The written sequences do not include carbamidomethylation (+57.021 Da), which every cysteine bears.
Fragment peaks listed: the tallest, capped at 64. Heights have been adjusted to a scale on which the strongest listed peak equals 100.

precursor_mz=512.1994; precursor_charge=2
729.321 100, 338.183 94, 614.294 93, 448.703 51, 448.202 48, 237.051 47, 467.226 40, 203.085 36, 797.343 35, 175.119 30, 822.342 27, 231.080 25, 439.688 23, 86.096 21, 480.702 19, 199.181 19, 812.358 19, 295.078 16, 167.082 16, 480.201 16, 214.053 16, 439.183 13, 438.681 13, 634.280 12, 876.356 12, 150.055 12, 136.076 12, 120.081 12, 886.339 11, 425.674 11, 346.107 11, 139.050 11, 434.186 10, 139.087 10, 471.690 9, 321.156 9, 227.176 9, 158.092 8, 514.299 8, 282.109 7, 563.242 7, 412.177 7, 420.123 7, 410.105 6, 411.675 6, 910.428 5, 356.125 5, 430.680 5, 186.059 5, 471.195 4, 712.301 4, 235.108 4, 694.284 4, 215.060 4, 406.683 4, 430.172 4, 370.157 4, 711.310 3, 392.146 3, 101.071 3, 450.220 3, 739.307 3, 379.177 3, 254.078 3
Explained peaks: imm. F at 120.081, imm. Y at 136.076, y1-NH3 at 158.092, y1 at 175.119, b2-CH4SO at 231.080, b2 at 295.078, y2-NH3 at 321.156, y2 at 338.183, b3-CH4SO at 346.107, int DFE at 392.146, y6-CH4SO^2 at 406.683, b3 at 410.105, y6-NH3^2 at 430.172, y6^2 at 438.681, y6^2 13C at 439.183, y3 at 467.226, precursor-CH4SO^2 at 480.201, precursor-CH4SO^2 13C at 480.702, y4 at 614.294, y5-H2O at 711.310, y5-NH3 at 712.301, y5 at 729.321, y6-CH4SO at 812.358, y6 at 876.356
Possible sequences:
  M[Oxidation]M[Oxidation]DFEYR (0.99)
Theoretical neutral mass: 1022.3838 Da; Precursor mass error: +0.5 ppm; Explained intensity: 51%; Residues whose order the peaks leave open: none
Further peaks fit a co-eluting peptide: ILYADSEGR, 2+, precursor 512.26. Ions: b2 at 227.176, y5 at 563.242, y6 at 634.280, y7 at 797.343, y8 at 910.428

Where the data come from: Species of origin: Prevotella intermedia ATCC 25611 = DSM 20706. The sample: strain: ATCC 25611. The proteins underwent trypsin digestion. Instrument = Orbitrap Fusion Lumos.